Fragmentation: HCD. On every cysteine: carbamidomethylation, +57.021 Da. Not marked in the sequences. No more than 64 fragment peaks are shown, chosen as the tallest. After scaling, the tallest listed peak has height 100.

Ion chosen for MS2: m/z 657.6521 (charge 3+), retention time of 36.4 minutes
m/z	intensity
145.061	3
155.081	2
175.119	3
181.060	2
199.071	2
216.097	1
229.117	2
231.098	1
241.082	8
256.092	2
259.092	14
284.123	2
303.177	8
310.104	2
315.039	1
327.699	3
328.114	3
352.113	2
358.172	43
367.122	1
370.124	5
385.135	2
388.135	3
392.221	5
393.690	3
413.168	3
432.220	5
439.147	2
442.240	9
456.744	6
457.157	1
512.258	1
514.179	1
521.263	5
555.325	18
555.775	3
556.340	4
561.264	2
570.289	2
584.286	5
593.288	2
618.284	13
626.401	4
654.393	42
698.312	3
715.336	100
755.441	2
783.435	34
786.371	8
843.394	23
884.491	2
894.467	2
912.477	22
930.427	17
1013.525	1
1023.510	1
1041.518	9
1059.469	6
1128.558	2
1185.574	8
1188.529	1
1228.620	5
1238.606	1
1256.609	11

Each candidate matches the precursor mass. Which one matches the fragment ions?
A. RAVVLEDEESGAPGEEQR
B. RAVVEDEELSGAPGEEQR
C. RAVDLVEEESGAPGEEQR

Candidate C, RAVDLVEEESGAPGEEQR.

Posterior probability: 99%
Peak labels: internal SG 145.061, internal PG 155.081, y1 175.119, internal SGA 216.097, internal DL 229.117, internal EE-CO 231.098, internal EE-H2O 241.082, internal EE 259.092, internal PGE 284.123, y2 303.177, b6^2 327.699, y6^2 358.172, internal EEE-H2O 370.124, internal EEE 388.135, b7^2 392.221, y7^2 393.690, internal PGEE 413.168, y3 432.220, b4 442.240, b8^2 456.744, b9-H2O^2 512.258, b9^2 521.263, b5 555.325, b10-H2O^2 555.775, y4 561.264, b11-H2O^2 584.286, b11^2 593.288, y5 618.284, a6 626.401, b6 654.393, y6-NH3 698.312, y6 715.336, a7 755.441, b7 783.435, y7 786.371, y8 843.394, b8-H2O 894.467, b8 912.477, y9 930.427, a9 1013.525, b9-H2O 1023.510, b9 1041.518, y10 1059.469, b10 1128.558, b11 1185.574, a12 1228.620, b12-H2O 1238.606, b12 1256.609